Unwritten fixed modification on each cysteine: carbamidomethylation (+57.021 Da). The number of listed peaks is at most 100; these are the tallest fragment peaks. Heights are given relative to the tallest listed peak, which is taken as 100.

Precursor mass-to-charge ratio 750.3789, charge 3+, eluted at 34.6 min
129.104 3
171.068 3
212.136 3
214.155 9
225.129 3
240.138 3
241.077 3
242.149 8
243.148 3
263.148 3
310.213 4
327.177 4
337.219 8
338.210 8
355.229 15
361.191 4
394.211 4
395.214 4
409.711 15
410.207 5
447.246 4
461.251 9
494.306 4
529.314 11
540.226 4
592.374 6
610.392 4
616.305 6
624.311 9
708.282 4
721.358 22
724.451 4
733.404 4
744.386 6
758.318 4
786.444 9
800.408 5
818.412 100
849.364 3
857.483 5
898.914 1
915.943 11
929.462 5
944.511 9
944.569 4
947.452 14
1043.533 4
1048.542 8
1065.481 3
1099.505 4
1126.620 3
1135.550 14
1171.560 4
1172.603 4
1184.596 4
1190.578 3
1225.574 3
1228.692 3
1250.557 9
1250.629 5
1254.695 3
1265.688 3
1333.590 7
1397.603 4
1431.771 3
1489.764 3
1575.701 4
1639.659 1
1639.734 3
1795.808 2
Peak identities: 214.16 = a2+ | 242.15 = b2+ | 337.22 = b3-H2O+ | 338.21 = b3-NH3+ | 355.23 = b3+ | 361.19 = y6++ | 409.71 = y7++ | 461.25 = y4+ | 494.31 = b5-NH3+ | 592.37 = b6-H2O+ | 610.39 = b6+ | 624.31 = y5+ | 721.36 = y6+ | 744.39 = prec-H2O+++ | 800.41 = y7-H2O+ | 818.41 = y7+ | 929.46 = y8-H2O+ | 947.45 = y8+ | 1135.55 = y10+ | 1184.60 = b11-NH3+ | 1250.56 = y11+ | 1333.59 = y12-CH4SO+ | 1397.60 = y12+ | 1639.73 = y14+ | 1795.81 = y16+
Ranked matches: {"QLIVGVNKM[+15.9949]DSTEPPYSQAR": "very strong"}
Modified residues: oxidation on M9; Intensity explained: 60%; Neutral mass: 2248.115 Da; Order not fixed by the main ion series: Q1-L2, G5-V6, N7-K8, S11-T12, S17-R20

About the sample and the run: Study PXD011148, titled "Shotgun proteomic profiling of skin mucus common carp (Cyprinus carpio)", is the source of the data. Species sampled: Cyprinus carpio. The sample: material: skin mucus; treatment: non-exposed control; group: non-exposed control. Enzyme: trypsin. For these measurements the instrument was TripleTOF 5600.